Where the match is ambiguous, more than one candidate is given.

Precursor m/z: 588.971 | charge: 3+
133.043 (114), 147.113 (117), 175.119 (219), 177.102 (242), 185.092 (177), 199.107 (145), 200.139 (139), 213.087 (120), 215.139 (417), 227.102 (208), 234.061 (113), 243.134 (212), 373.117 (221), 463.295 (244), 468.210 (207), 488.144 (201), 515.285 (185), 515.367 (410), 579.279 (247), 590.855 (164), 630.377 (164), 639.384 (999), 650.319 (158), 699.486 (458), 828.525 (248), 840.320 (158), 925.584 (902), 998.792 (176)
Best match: DPC[Carbamidomethyl]DPPGTPEAIIVKR (confidence 0.98)
Modifications: carbamidomethylation on C3; Monoisotopic mass: 1763.8876 Da; Matched intensity: 73%; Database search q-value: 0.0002; From protein: Titin (Ttn, A2ASS6); Residues whose order the peaks leave open: D1-P2, P6-T8, A11-I12, I13-K15
Fragment matches: 175.119 = y1 | 515.367 = y4 | 699.486 = y6 | 828.525 = y7 | 925.584 = y8 | 463.295 = y8(2+) | 590.855 = y11(2+) | 639.384 = y12(2+) | 213.087 = b2 | 373.117 = b3 | 488.144 = b4 | 840.320 = b8 | 630.377 = y12-H2O(2+) | 185.092 = a2 | 199.107 = TP internal | 227.102 = PE internal | 579.279 = PPGTPE internal | 133.043 = immonium C(cam)

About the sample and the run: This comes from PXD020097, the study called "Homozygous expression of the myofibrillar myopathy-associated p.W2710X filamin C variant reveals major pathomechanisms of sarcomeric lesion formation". The sample under study is from Mus musculus. The sample: material: soleus muscle fiber sarcoplasm, laser-microdissected; extract: tryptic digest. Proteolytic enzyme: trypsin. Acquisition was done on Q Exactive.